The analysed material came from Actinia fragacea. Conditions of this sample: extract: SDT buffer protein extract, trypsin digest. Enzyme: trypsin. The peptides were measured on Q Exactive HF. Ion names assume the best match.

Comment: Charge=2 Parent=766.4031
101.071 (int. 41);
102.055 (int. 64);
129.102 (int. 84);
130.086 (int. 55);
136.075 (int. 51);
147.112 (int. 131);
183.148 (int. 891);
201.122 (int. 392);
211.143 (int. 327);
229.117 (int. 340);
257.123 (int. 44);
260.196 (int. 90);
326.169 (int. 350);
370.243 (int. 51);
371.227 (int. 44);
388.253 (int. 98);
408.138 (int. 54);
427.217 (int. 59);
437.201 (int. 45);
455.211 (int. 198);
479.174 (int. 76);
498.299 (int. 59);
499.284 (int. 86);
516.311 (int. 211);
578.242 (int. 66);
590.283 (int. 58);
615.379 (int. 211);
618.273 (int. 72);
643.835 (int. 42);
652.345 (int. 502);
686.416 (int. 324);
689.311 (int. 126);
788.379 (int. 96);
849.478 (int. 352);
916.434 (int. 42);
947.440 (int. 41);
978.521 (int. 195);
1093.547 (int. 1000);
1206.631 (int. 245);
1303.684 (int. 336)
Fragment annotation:
y1 +K 147.112
y2 +L 260.196
y3 +Q 388.253
y4 +Q 516.311
y5 +V 615.379
y6 +A 686.416
y7 +Y 849.478
y8 +E 978.521
y9 +D 1093.547
y10 +I 1206.631
y11 +P 1303.684
y11²⁺ 652.345
b2 +VE 229.117
b3 +P 326.169
y1-H2O 129.102
y1-NH3 130.086
y3-H2O 370.243
y3-NH3 371.227
y4-H2O 498.299
y4-NH3 499.284
y11-NH3²⁺ 643.835
a2 201.122
internal PI-CO 183.148
internal PI 211.143
internal QQ 257.123
internal DEY 408.138
internal EPID 455.211
internal DEYA 479.174
internal PIDEY 618.273
internal PIDEYA 689.311
imm. Q 101.071
imm. E 102.055
imm. Y 136.075
Call: VEPIDEYAVQQLK - almost certain, 99%
Modifications: none
Formula: C69H110N16O23
Matched intensity: 95%
Precursor neutral mass: 1530.792 Da
Residues whose order the peaks leave open: V1-E2